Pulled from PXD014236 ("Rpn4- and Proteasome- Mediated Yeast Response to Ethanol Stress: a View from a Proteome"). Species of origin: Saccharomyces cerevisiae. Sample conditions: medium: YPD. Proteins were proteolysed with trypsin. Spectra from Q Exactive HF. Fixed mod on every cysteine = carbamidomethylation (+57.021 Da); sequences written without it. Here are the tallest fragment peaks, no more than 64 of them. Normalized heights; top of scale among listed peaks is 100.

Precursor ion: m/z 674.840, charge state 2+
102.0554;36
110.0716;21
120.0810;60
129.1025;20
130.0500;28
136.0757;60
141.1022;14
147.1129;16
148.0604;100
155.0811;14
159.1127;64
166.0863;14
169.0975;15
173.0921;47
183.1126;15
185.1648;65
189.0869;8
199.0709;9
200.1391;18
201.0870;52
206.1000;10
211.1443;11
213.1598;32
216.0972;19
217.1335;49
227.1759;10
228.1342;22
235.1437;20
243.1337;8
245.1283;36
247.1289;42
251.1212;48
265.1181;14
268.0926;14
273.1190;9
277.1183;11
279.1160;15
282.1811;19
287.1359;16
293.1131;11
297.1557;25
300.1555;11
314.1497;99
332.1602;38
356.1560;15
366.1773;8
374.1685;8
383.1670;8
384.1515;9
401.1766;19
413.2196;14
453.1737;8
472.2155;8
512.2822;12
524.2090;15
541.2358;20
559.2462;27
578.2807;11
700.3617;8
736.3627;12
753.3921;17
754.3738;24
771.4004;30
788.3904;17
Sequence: VLSANTNAPFSVE (fairly high)
Modifications: none
Calculated mass: 1347.6670 Da
Share of listed intensity explained: 42%
Backbone bonds with an ion: 5 of 12
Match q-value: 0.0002
Protein match: Heat shock protein homolog SSE1 (SSE1, P32589)
Protein positions: 277-289
Taxon: Saccharomyces cerevisiae
Neutral mass: 1347.665 Da
Termini: one end was not made by the enzyme
Order taken from the database: V1-L2, S3-N7, P9-S11
Assignments: 148.0604 is y1 +E, 247.1289 is y2 +V, 578.2807 is y5 +PFS, 213.1598 is b2 +VL, 700.3617 is b7, 771.4004 is b8 +A, 130.0500 is y1-H2O, 282.1811 is b3-H2O, 753.3921 is b8-H2O, 754.3738 is b8-NH3, 185.1648 is a2, 273.1190 is internal SAN, 287.1359 is internal ANT, 314.1497 is internal PFS-H2O, 332.1602 is internal PFS, 374.1685 is internal SANT, 401.1766 is internal ANTN, 102.0554 is E immonium, 120.0810 is F immonium